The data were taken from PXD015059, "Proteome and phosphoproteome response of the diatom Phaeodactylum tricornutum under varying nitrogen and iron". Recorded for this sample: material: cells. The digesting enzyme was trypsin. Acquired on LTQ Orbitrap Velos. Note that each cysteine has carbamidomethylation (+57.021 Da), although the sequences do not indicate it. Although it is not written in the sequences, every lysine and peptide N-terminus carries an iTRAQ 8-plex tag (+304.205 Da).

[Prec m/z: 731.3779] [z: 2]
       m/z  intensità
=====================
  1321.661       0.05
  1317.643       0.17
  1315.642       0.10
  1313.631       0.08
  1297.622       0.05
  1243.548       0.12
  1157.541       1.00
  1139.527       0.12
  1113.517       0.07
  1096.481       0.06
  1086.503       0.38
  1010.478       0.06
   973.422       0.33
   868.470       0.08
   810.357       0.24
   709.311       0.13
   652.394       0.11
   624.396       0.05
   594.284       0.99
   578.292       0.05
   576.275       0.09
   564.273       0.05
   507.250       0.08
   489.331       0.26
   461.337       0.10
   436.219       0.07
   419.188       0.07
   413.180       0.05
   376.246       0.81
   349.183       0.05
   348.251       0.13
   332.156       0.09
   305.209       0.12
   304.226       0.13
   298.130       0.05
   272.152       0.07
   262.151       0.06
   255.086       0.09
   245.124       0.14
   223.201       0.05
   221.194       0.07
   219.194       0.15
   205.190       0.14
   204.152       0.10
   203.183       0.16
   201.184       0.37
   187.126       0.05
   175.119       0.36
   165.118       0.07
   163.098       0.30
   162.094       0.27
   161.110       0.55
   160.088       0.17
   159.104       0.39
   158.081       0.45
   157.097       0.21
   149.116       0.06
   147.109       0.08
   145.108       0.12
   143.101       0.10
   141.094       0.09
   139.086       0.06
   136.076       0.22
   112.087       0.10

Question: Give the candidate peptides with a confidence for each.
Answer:
  ALYTDSASSSR - 99%

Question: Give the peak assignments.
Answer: 594.28 = y6, 376.25 = b1, 1086.50 = y10, 175.12 = y1, 973.42 = y9, 489.33 = b2, 810.36 = y8, 136.08 = imm Y, 245.12 = y2-17, 709.31 = y7, 348.25 = a1, 652.39 = b3, 112.09 = imm R-17, 461.34 = a2, 332.16 = y3-17, 576.28 = y6-18, 868.47 = b5, 507.25 = y5, 436.22 = y4, 419.19 = y4-17, 262.15 = y2, 349.18 = y3, 624.40 = a3

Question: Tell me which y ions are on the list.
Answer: y1, y2, y3, y4, y5, y6, y7, y8, y9 and y10.

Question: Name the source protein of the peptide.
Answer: t-SNARE coiled-coil homology domain-containing protein (PHATRDRAFT_44804, B7FVP9), residues 179 to 189.

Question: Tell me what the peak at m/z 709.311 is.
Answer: m/z 709.311: y7, the last 7 residues (DSASSSR), charge 1+.

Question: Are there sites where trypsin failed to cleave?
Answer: Zero missed sites.